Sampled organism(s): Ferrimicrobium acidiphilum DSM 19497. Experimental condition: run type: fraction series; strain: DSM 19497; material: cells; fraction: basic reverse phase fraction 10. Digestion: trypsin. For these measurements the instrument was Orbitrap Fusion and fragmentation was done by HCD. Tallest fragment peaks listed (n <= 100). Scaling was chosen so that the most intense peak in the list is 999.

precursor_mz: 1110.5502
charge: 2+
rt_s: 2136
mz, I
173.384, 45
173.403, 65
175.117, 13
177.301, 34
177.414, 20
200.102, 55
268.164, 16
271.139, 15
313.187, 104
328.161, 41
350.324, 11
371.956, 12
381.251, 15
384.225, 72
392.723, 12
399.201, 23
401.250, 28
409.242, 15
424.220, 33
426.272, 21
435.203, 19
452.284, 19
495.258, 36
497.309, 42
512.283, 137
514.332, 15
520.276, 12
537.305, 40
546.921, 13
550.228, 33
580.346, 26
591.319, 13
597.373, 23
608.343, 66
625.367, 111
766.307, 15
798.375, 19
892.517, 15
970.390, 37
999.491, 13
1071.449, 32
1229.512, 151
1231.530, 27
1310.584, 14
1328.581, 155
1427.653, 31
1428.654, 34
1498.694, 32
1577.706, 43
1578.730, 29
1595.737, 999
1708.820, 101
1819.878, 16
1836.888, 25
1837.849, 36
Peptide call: LAQAQIPAVVGTTGFTDDEMR
Confidence: 0.99
Chemical formula: C95H154N26O33S
Protein match: 4-hydroxy-tetrahydrodipicolinate reductase (dapB, A0A0D8FWD4)
Location: 88-108
Protein's organism: Ferrimicrobium acidiphilum
Residues the ladder does not order: L1-Q3, G11-T12, G14-F15, T16-D17, E19-M20
Peak identities: 175.117 is y1; 200.102 is int. AQ; 268.164 is int. PAV; 271.139 is int. AQA; 313.187 is b3; 328.161 is int. QAQ; 381.251 is int. IPAV; 384.225 is b4; 399.201 is int. AQAQ; 435.203 is y3; 495.258 is b5-NH3; 512.283 is b5; 550.228 is y4; 597.373 is a6; 608.343 is b6-NH3; 625.367 is b6; 766.307 is y6; 798.375 is y15^2+; 892.517 is b9; 970.390 is y8; 1071.449 is y9; 1229.512 is y11; 1310.584 is y12-H2O; 1328.581 is y12; 1427.653 is y13; 1428.654 is y13 isotope; 1498.694 is y14; 1578.730 is y15-NH3; 1595.737 is y15; 1708.820 is y16; 1819.878 is y17-NH3; 1836.888 is y17